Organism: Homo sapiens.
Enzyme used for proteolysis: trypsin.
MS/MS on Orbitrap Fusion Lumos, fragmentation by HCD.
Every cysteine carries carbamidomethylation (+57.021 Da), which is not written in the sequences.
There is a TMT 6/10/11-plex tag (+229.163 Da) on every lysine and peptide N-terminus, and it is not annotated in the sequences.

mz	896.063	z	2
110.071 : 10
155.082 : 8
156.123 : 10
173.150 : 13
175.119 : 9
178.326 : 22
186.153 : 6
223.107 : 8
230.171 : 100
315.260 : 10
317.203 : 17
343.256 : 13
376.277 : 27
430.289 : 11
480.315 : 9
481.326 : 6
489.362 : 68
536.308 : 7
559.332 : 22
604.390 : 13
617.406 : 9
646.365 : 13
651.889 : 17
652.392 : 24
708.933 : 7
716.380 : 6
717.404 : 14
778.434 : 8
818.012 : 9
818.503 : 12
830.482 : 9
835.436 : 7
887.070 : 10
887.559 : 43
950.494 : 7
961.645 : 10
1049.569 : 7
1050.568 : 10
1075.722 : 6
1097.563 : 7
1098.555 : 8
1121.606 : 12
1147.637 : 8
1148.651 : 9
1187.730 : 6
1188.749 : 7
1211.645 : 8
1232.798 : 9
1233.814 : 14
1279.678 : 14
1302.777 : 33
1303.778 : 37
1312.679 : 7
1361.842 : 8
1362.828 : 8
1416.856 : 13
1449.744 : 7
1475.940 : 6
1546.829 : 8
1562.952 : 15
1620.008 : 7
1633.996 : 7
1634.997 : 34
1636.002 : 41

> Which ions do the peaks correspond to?
376.277 -> y1 | 489.362 -> y2 | 604.390 -> y3 | 961.645 -> y4 | 1232.798 -> y7 | 1361.842 -> y8 | 317.203 -> b1 | 430.289 -> b2 | 559.332 -> b3 | 646.365 -> b4 | 717.404 -> b5 | 830.482 -> b6 | 1187.730 -> b7 | 1302.777 -> b8 | 651.889 -> b8^2+ | 887.070 -> p-H2O^2+ | 887.559 -> p-NH3^2+ | 230.171 -> cleaved tag | 652.392 -> b8^2+ M+1 | 1303.778 -> b8 M+1

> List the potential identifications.
SLESALKDLK, 99%